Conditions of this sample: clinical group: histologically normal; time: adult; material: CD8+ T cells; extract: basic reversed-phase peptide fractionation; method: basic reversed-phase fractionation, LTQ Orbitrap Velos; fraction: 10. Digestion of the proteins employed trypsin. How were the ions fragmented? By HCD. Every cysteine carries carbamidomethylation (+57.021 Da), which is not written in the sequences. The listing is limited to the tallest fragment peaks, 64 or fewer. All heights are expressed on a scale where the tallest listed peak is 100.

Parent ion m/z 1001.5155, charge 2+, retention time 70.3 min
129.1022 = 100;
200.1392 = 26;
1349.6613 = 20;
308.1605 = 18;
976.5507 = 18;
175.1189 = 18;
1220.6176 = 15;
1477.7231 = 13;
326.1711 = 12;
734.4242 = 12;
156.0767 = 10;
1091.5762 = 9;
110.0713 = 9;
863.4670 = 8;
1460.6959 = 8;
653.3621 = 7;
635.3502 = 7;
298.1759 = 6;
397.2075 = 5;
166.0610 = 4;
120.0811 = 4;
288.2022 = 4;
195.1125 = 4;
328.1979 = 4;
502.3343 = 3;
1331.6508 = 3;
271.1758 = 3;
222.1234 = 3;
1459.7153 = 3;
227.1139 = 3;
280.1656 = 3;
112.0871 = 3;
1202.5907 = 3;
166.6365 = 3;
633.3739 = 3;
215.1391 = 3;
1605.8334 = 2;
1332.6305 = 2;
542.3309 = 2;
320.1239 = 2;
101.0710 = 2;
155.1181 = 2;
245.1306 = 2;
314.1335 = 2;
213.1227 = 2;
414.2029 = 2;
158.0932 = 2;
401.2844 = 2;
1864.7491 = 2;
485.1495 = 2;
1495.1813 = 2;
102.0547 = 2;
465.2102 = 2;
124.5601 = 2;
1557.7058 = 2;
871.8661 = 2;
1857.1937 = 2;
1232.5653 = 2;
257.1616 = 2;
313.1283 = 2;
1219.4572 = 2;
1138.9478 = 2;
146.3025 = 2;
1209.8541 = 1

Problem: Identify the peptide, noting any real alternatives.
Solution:
1) (pyro)-QTIAKQEEDLETMTILR | very strong, 99%

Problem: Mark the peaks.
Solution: y1 +R at 175.12, y2 +L at 288.20, y3 +I at 401.28, y4 +T at 502.33, y5 +M at 633.37, y6 +T at 734.42, y7 +E at 863.47, y8 +L at 976.55, y9 +D at 1091.58, y10 +E at 1220.62, y11 +E at 1349.66, y12 +Q at 1477.72, b3 +(pyro)-QTI at 326.17, b4 +A at 397.21, b6 +KQ at 653.36, y1-NH3 at 158.09, y2-NH3 at 271.18, y11-H2O at 1331.65, y11-NH3 at 1332.63, y12-H2O at 1459.72, y12-NH3 at 1460.70, b3-H2O at 308.16, b6-H2O at 635.35, a3 at 298.18, int. AK at 200.14, int. TI at 215.14, int. KQ at 257.16, int. AKQ at 328.20, Imm-Q at 101.07, Imm-E at 102.05, Imm-R-NH3 at 112.09

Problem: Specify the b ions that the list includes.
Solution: b3, b4 and b6.

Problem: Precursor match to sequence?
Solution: The error is +3.8 ppm, given a calculated m/z of 1001.5117.